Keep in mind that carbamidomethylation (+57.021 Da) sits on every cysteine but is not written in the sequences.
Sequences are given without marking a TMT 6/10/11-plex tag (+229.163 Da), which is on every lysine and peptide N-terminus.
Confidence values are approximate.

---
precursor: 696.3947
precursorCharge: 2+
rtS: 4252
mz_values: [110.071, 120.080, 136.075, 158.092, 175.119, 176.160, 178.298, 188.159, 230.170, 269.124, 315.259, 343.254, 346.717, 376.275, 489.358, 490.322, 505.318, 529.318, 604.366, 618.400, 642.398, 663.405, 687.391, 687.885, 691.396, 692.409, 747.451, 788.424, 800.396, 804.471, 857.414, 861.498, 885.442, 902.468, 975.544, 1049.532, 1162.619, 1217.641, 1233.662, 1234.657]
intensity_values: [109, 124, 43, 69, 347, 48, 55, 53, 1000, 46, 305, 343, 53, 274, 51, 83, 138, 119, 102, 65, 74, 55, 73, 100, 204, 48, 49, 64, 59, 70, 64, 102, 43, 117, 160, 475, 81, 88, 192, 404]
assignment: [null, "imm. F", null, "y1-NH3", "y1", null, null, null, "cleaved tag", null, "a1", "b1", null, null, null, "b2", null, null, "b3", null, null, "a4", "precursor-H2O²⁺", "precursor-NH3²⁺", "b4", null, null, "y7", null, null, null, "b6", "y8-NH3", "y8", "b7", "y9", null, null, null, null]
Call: IFNSIGNLER, 99%
Modifications: only the fixed ones
Calculated monoisotopic mass: 1390.7772 Da
Intensity explained: 63%
Bonds covered: 7 of 9
Observed mass: 1390.775 Da
Residues the ladder does not order: I5-G6, L8-E9

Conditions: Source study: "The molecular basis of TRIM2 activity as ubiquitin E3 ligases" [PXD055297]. Species in the dataset: Homo sapiens and Mus musculus. Sample conditions: method: TMT isobaric labelling, high pH reversed-phase fractionation, nanoLC-MS/MS DDA; fraction: fraction 3. Digest: trypsin. Fragmentation type: HCD.